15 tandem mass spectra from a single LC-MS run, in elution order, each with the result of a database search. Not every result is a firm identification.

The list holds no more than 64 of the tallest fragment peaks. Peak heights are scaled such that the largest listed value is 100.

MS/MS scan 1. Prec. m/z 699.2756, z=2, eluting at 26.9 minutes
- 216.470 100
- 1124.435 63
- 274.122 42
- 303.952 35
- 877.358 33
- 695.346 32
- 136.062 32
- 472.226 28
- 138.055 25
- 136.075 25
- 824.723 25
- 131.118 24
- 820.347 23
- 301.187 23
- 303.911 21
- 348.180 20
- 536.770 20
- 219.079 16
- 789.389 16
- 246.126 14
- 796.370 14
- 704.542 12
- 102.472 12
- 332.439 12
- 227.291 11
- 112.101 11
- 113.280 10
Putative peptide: LC[+57.0215]SC[+57.0215]GAADSDEGR
Match confidence: strong
Mass error: +1.4 ppm; Share of listed intensity explained: 25%; Stretches of unproven order: L1-C2, S3-C4, A6-R13
Peak identities:
246.126: a2
274.122: b2
820.347: y8
877.358: y9
1124.435: y11

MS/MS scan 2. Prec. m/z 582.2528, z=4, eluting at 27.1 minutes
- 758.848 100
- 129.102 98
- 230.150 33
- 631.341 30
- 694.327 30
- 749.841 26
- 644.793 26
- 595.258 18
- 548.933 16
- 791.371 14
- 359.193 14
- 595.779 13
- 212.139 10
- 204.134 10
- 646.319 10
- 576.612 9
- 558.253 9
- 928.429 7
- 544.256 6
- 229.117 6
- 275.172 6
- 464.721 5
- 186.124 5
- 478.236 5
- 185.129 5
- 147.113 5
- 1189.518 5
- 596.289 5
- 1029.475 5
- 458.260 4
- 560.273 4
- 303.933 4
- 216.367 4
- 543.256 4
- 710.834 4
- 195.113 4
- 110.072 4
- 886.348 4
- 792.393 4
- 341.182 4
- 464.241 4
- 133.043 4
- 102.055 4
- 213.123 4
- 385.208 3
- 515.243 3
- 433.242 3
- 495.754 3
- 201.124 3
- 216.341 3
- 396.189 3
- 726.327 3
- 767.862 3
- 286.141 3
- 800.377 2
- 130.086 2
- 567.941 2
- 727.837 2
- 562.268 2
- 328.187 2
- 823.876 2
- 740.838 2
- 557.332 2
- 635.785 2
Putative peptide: M[+15.9949]QNDSAENETAEGEEKRESR
Match confidence: strong
Mass error: +2.0 ppm; Share of listed intensity explained: 5%; Stretches of unproven order: M1-E7, T10-A11, G13-R20
Peak identities:
102.055: imm. E
495.754: y8^2
560.273: y9^2
646.319: y11^2
710.834: y12^2
767.862: y13^2
823.876: y14-17^2

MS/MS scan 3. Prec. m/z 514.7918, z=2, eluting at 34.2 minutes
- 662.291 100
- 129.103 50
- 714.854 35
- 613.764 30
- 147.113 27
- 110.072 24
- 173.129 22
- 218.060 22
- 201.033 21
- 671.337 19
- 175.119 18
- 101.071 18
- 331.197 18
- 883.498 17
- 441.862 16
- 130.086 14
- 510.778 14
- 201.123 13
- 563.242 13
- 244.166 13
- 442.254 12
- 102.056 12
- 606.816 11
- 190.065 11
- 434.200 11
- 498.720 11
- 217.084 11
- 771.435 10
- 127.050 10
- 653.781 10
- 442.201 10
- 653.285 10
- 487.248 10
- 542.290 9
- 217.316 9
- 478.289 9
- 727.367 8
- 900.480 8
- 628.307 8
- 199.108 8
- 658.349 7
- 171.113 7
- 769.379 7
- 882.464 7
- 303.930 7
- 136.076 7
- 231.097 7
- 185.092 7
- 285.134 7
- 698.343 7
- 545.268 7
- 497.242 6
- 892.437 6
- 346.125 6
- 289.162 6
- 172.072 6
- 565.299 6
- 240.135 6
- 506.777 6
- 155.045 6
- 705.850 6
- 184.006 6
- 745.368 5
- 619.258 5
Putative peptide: KEILASPDR
Match confidence: strong
Mass error: +2.8 ppm; Share of listed intensity explained: 9%; Stretches of unproven order: A5-D8
Peak identities:
102.056: imm. E
175.119: y1
240.135: b2-18
545.268: y5
658.349: y6
771.435: y7
882.464: y8-18
900.480: y8

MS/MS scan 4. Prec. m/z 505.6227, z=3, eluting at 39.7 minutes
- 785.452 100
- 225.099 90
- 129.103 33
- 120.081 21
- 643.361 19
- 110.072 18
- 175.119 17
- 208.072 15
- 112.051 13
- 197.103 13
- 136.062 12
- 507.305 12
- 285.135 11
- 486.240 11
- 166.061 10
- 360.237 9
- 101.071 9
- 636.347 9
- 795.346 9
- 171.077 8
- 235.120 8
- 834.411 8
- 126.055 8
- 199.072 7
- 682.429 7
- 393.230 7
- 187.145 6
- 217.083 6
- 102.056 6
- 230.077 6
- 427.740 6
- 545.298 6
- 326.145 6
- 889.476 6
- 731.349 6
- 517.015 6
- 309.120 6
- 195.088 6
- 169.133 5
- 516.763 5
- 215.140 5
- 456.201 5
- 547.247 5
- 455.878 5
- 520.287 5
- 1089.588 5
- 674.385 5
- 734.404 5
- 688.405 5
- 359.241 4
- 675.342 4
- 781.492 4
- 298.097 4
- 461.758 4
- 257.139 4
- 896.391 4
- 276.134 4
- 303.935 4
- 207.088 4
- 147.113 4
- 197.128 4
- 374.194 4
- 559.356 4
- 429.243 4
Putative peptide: KTPVTVTLKENER
Match confidence: strong
Mass error: -0.1 ppm; Share of listed intensity explained: 11%; Stretches of unproven order: K1-T2, P3-V4, T5-V6, T7-L8, E10-E12
Peak identities:
102.056: imm. E
175.119: y1
429.243: y11^3
545.298: y9^2
547.247: y4
643.361: y11^2
675.342: y5
889.476: y7
1089.588: y9

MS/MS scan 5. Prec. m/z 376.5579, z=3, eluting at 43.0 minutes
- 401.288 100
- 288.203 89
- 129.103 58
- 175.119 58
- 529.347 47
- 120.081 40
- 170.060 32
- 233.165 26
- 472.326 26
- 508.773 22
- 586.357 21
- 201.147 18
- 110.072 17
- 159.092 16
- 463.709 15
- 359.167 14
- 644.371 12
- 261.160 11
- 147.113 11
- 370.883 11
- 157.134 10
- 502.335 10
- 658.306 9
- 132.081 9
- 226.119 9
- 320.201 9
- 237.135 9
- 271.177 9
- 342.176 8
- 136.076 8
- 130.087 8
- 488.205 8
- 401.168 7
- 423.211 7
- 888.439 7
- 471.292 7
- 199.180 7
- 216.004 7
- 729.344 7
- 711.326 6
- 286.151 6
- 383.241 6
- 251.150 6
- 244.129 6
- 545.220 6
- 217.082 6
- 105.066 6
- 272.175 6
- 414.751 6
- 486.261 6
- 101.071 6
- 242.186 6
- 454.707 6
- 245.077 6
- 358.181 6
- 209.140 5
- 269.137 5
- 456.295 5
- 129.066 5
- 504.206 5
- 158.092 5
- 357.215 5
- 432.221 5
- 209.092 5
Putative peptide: WINKPQTLK
Match confidence: strong
Mass error: +1.8 ppm; Share of listed intensity explained: 16%; Stretches of unproven order: N3-K4, P5-L8
Peak identities:
101.071: imm. Q
129.103: y1-18
130.087: y1-17
147.113: y1
159.092: imm. W
242.186: y2-18
272.175: a2
370.883: precursor-17^3
414.751: y7^2
471.292: y8^2
586.357: y5

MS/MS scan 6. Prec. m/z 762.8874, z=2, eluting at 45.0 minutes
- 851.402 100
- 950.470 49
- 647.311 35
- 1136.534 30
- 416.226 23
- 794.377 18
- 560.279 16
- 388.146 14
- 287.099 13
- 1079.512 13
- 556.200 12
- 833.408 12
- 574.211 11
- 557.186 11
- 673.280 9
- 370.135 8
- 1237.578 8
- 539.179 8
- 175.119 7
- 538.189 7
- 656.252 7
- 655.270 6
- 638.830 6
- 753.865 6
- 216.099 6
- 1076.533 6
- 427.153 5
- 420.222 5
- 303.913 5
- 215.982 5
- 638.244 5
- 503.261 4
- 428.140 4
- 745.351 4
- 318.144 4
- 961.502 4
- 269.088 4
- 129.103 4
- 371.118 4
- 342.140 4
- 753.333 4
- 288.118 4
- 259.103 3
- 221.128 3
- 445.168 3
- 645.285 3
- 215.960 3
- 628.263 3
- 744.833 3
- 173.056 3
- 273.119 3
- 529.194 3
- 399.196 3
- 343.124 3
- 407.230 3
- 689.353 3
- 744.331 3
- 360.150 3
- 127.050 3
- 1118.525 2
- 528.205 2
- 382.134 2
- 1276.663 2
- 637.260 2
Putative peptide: FTSLDKGENGTLSR
Match confidence: strong
Mass error: +1.5 ppm; Share of listed intensity explained: 8%; Stretches of unproven order: S3-L4, G7-S13
Peak identities:
175.119: y1
221.128: a2
318.144: b3-18
638.830: y12^2
689.353: y13^2
833.408: y8
961.502: y9
1076.533: y10
1276.663: y12

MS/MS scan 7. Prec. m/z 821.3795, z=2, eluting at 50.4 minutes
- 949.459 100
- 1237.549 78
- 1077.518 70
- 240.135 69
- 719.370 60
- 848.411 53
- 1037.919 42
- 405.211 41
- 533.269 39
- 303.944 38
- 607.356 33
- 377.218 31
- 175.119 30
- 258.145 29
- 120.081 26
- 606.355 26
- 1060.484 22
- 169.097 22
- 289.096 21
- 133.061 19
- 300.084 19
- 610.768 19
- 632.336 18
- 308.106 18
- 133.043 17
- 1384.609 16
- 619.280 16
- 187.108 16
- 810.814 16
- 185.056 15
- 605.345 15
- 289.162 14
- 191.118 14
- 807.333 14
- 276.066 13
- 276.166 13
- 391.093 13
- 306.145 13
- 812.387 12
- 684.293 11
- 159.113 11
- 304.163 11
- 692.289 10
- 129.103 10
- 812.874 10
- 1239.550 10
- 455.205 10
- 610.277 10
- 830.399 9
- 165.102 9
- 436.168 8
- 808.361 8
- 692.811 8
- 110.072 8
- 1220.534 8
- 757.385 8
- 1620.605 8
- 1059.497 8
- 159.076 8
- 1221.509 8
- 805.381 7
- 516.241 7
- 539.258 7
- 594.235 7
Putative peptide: VSAFC[+57.0215]QTESVQTER
Match confidence: very strong
Mass error: -1.2 ppm; Share of listed intensity explained: 69%; Stretches of unproven order: V1-S2
Peak identities:
120.081: imm. F
133.043: imm. C(cam)
159.076: internal SA
159.113: a2
169.097: b2-18
175.119: y1
187.108: b2
240.135: b3-18
258.145: b3
289.096: internal C[+57.0215]Q
304.163: y2
306.145: internal SAF
308.106: internal FC[+57.0215]
377.218: a4
405.211: b4
436.168: internal FC[+57.0215]Q
516.241: y4-17
533.269: y4
539.258: y9^2
610.277: y10-18^2
610.768: y10-17^2
619.280: y10^2
632.336: y5
684.293: y11-17^2
692.811: y11^2
719.370: y6
812.874: precursor-17^2
830.399: y7-18
848.411: y7
949.459: y8
1060.484: y9-17
1077.518: y9
1220.534: b11-17
1237.549: b11
1384.609: y11

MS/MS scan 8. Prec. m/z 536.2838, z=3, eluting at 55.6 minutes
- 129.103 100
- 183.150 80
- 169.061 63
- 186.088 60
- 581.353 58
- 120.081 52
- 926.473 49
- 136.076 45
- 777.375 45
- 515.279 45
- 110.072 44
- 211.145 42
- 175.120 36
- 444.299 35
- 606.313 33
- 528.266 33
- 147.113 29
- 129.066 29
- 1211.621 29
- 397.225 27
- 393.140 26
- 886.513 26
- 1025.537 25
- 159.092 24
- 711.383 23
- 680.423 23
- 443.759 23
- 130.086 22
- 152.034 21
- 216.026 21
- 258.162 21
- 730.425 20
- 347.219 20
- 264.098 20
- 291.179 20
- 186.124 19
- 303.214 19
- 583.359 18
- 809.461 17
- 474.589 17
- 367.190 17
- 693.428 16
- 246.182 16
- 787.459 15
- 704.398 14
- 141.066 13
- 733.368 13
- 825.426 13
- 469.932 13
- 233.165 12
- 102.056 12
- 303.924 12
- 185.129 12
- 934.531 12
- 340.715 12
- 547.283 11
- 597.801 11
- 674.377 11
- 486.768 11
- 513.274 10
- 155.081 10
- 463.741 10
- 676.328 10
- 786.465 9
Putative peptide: GQPIWVTANHQEVK
Match confidence: very strong
Mass error: +2.0 ppm; Share of listed intensity explained: 37%; Stretches of unproven order: G1-Q2, P3-I4, A8-E12
Peak identities:
102.056: imm. E
110.072: imm. H
129.103: y1-18
130.086: y1-17
147.113: y1
159.092: imm. W
169.061: b2-17
186.088: b2
246.182: y2
397.225: internal PIW
463.741: y8^2
474.589: y12^3
513.274: y9^2
597.801: y10-17^2
606.313: y10^2
711.383: y12^2
825.426: y7
926.473: y8
1025.537: y9
1211.621: y10

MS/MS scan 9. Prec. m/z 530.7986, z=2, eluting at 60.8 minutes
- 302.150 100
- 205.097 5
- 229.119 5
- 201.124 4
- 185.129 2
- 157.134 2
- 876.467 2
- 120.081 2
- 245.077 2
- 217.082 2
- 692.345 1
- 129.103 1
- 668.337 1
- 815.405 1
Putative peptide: LAALSIEESK
Match confidence: weak
Peak identities:
129.103: y1-18
157.134: a2
185.129: b2
692.345: y6
876.467: y8

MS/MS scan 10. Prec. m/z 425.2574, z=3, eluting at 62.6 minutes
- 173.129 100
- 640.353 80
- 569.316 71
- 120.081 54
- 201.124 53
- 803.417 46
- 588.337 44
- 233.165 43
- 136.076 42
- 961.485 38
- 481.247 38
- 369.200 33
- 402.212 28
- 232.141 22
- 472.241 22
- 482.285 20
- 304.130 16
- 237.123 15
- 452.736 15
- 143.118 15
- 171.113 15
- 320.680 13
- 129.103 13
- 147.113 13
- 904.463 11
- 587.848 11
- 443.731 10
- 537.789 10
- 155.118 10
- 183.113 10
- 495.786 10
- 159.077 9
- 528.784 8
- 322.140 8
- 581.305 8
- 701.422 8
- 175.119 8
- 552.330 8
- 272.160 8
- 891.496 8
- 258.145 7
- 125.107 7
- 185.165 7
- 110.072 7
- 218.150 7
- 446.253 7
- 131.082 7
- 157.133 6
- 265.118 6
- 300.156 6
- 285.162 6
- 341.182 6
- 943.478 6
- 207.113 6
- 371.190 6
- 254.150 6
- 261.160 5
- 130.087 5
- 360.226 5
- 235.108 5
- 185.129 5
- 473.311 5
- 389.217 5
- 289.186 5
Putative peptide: VAIVSMKGEIVK
Match confidence: strong
Mass error: +2.2 ppm; Share of listed intensity explained: 9%; Stretches of unproven order: S5-V11
Peak identities:
129.103: y1-18
130.087: y1-17
143.118: a2
147.113: y1
171.113: b2
446.253: y8^2
495.786: y9^2
552.330: y10^2
587.848: y11^2
891.496: y8
Looks chimeric with: FIDIAAAK (2+, m/z 424.75): y2 218.150, b2 261.160, y3 289.186, y4 360.226, y5 473.311, y6 588.337, y7 701.422

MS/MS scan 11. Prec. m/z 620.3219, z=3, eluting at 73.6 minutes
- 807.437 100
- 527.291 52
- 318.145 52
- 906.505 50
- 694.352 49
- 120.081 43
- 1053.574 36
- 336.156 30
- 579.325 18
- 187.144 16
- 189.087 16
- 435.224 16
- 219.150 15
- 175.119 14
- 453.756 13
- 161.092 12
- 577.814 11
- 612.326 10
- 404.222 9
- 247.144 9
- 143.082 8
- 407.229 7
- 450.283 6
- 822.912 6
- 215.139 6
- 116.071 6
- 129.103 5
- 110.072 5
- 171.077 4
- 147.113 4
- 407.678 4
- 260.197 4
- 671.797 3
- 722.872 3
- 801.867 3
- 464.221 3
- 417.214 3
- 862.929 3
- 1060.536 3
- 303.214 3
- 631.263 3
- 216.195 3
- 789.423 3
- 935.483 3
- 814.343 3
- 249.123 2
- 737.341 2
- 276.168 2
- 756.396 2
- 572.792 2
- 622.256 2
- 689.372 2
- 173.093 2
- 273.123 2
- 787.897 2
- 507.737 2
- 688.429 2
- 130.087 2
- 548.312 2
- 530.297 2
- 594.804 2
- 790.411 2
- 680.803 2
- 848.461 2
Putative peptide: TLAEGDVLSFHHITYR
Match confidence: strong
Mass error: +3.5 ppm; Share of listed intensity explained: 14%; Stretches of unproven order: T1-L2, A3-E4, G5-L8, S9-H11, H12-Y15
Peak identities:
110.072: imm. H
120.081: imm. F
175.119: y1
187.144: a2
215.139: b2
689.372: y5
722.872: y12^2
822.912: y14^2
1060.536: y8

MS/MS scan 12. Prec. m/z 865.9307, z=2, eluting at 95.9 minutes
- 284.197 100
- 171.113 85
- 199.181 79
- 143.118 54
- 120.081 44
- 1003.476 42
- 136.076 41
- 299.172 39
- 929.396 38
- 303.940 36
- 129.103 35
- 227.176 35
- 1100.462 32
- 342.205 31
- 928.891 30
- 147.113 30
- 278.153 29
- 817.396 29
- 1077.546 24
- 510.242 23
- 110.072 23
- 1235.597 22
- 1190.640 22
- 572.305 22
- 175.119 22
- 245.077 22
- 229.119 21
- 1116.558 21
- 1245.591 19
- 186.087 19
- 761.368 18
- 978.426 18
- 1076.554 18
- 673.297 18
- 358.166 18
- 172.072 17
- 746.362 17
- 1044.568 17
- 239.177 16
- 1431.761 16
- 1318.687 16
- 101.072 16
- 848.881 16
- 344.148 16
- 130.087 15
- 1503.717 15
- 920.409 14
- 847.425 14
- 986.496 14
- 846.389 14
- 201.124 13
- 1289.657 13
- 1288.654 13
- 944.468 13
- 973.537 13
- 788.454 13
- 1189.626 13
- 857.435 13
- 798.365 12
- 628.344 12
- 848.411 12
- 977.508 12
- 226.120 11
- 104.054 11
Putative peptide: IDGTVELWAWQEGAR
Match confidence: strong
Mass error: +2.6 ppm; Share of listed intensity explained: 12%; Stretches of unproven order: I1-D2, G3-E6, W10-A14
Peak identities:
101.072: imm. Q
175.119: y1
201.124: a2
229.119: b2
746.362: y6
817.396: y7
1003.476: y8
1116.558: y9

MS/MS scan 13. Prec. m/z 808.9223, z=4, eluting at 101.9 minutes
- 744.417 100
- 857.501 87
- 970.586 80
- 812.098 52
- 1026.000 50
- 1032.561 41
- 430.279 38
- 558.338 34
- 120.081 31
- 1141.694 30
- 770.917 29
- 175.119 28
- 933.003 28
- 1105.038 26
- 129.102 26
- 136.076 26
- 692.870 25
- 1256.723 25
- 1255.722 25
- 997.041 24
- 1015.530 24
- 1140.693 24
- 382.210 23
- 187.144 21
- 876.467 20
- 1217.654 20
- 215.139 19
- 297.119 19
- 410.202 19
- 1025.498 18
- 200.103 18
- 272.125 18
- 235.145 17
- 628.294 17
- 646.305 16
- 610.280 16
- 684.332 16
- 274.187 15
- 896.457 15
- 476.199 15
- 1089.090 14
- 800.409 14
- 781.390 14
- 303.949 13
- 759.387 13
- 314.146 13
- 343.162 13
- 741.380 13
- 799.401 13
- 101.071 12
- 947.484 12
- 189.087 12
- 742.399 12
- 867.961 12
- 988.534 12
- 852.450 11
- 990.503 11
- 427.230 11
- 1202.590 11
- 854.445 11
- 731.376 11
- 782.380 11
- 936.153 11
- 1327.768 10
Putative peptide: QANILSGDPC[+57.0215]LAQLQEETHDKVVALDLVR
Match confidence: strong
Mass error: +1.3 ppm; Share of listed intensity explained: 27%; Stretches of unproven order: Q1-A2, L5-D8, C10-L11, Q15-L27
Peak identities:
101.071: a1
175.119: y1
200.103: b2
274.187: y2
297.119: b3-17
314.146: b3
410.202: b4-17
427.230: b4
781.390: b8-18
799.401: b8
812.098: y21^3
867.961: y15-17^2
876.467: y15^2
896.457: b9
933.003: y16^2
936.153: y25^3
988.534: y17-17^2
997.041: y17^2
1032.561: y18^2
1217.654: y21^2
Looks chimeric with: TSTADGLLLWQGVVR (2+, m/z 808.45): b2 189.087, y4 430.279, b5 476.199, y5 558.338, b7 646.305, y6 744.417, b8 759.387, y7 857.501, y8 970.586, y10 1140.693, y11 1255.722

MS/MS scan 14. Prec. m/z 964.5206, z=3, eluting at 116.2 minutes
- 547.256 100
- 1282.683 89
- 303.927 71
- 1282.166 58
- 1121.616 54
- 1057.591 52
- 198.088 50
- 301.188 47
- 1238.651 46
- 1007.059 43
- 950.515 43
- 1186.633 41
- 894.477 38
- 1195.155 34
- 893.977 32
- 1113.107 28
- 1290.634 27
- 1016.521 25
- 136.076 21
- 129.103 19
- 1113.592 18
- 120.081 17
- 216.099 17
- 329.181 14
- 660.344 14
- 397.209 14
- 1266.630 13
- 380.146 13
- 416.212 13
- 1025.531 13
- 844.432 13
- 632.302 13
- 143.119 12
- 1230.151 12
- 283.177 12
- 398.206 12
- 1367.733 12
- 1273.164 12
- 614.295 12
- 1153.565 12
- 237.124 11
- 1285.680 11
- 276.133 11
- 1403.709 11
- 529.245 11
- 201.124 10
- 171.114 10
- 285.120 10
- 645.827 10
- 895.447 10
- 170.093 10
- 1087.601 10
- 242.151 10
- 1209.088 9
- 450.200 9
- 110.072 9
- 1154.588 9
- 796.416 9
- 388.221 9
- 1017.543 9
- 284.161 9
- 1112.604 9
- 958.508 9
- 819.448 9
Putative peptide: GTGLSSFQTLLAQALLHQTQTGQLSYK
Match confidence: strong
Mass error: +7.3 ppm; Share of listed intensity explained: 70%; Stretches of unproven order: G1-G3, A12-L15, T19-Q20, T21-L24, S25-K27
Peak identities:
110.072: imm. H
120.081: imm. F
129.103: y1-18
136.076: imm. Y
143.119: internal GL-28
171.114: internal GL
198.088: b3-18
201.124: internal LS
216.099: b3
242.151: internal QL
276.133: internal FQ
301.188: a4
329.181: b4
388.221: a5
397.209: y3
398.206: b5-18
416.212: b5
632.302: b7-18
645.827: y11^2
796.416: y7
893.977: y16^2
894.477: y16^2 M+1
950.515: y17^2
958.508: precursor-18^3
1007.059: y18^2
1025.531: y9
1057.591: y19^2
1112.604: y20-18^2
1113.107: y20-17^2
1121.616: y20^2
1153.565: y10
1186.633: y21-17^2
1195.155: y21^2
1230.151: y22-17^2
1238.651: y22^2
1273.164: y23-18^2
1282.166: y23^2
1282.683: b25-18^2
1290.634: y11
1403.709: y12
Looks chimeric with: TYDTYVGIGWLIPGMDK (2+, m/z 964.98): b3 380.146, y4 450.200, y5 547.256, y9 1016.521

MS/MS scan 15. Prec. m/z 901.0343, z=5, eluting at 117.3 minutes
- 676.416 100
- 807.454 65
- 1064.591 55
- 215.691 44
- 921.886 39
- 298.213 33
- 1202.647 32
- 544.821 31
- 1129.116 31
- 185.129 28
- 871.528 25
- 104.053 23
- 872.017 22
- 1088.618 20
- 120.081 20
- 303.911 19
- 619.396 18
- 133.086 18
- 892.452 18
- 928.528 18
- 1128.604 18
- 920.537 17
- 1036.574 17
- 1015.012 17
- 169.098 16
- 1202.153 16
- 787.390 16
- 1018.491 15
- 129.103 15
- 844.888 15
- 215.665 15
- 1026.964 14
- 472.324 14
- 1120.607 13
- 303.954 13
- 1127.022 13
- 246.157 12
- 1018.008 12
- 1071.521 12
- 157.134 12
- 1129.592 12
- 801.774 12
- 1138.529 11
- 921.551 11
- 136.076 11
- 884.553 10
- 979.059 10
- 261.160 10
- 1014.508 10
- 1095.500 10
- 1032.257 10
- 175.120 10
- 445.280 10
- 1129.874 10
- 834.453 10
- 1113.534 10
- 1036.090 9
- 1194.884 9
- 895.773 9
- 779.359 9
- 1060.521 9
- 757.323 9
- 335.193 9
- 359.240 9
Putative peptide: KKDYC[+57.0215]GC[+57.0215]MIIEDEEAPISITLDDTKPDGSMPAIMGFILAR
Match confidence: strong
Mass error: -1.0 ppm; Share of listed intensity explained: 51%; Stretches of unproven order: D3-D12, E13-A15, P16-I17, S18-I19, T20-L21, D22-M30, P31-A32
Peak identities:
104.053: imm. M
120.081: imm. F
129.103: b2^2
136.076: imm. Y
157.134: internal AI-28
169.098: internal AP
175.120: y1
185.129: internal AI
246.157: y2
261.160: internal FI
298.213: internal ILA
359.240: y3
445.280: internal FILA
472.324: y4
544.821: y10^2
619.396: y5
676.416: y6
757.323: b12^2
807.454: y7
920.537: y8
921.886: b15^2
1018.008: y19^2
1026.964: b17^2
1088.618: y10
1127.022: b19^2
1138.529: b30^3
1202.647: y11-17

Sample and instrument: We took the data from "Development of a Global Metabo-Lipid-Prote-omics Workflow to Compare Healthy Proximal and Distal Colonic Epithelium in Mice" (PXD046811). Taxon: Mus musculus. MTBE/MeOH/NH4Cl extraction; protein pellet lysed in urea, reduced, alkylated, trypsin digested, C18 desalted; nanoLC Q Exactive HF-X, DDA, positive mode. Sample details: genotype: wild type; health: healthy. Proteins were cut into peptides with trypsin. Instrument used: Q Exactive HF-X. Fragmentation used: HCD.